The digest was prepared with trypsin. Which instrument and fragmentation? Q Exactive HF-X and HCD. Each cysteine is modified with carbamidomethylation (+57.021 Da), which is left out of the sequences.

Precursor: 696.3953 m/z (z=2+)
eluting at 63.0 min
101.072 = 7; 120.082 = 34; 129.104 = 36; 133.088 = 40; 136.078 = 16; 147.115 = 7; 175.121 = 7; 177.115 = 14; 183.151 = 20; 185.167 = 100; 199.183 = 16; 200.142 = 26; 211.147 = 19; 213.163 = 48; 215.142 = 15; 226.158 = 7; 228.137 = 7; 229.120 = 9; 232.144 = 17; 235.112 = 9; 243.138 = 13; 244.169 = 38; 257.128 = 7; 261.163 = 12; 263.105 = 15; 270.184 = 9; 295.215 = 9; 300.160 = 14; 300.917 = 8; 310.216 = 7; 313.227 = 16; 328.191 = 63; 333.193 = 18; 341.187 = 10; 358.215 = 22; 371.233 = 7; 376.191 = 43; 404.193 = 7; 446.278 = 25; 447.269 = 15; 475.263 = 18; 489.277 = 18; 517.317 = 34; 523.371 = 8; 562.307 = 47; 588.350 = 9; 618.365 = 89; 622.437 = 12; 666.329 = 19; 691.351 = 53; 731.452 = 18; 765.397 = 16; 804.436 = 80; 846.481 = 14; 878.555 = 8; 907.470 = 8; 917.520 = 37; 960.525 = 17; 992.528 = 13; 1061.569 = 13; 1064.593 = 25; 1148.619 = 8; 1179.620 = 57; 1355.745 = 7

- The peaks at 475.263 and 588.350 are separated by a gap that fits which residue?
  With a residue mass of 113.084, leucine or isoleucine (L/I) matches the gap of 113.087.

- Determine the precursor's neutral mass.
  1390.776 Da, found by subtracting 1.00728 from the m/z and multiplying the difference by 2.

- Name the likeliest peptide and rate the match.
  VLDFLLEGFNPK, probability 99%

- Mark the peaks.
  - 147.115: y1 +K
- 244.169: y2 +P
- 358.215: y3 +N
- 562.307: y5 +GF
- 691.351: y6 +E
- 804.436: y7 +L
- 917.520: y8 +L
- 1064.593: y9 +F
- 1179.620: y10 +D
- 213.163: b2 +VL
- 328.191: b3 +D
- 475.263: b4 +F
- 588.350: b5 +L
- 1148.619: b10
- 129.104: y1-H2O
- 226.158: y2-H2O
- 341.187: y3-NH3
- 185.167: a2
- 447.269: a4
- 215.142: internal-LE-CO
- 229.120: internal-LD
- 235.112: internal-DF-CO
- 243.138: internal-LE
- 261.163: internal-FL
- 263.105: internal-DF
- 300.160: internal-LEG
- 376.191: internal-LDF
- 489.277: internal-LDFL
- 120.082: immonium F
Probable second peptide in the scan: AKLPIVQQFTNDITAITGR [z=3] - y1 175.121, b2 200.142, y2 232.144, b3 313.227, y3 333.193, y4 446.278, y5 517.317, b5 523.371, y6 618.365, b6 622.437, y7 731.452, y8 846.481, b8 878.555, y9 960.525, y10 1061.569, b12 1355.745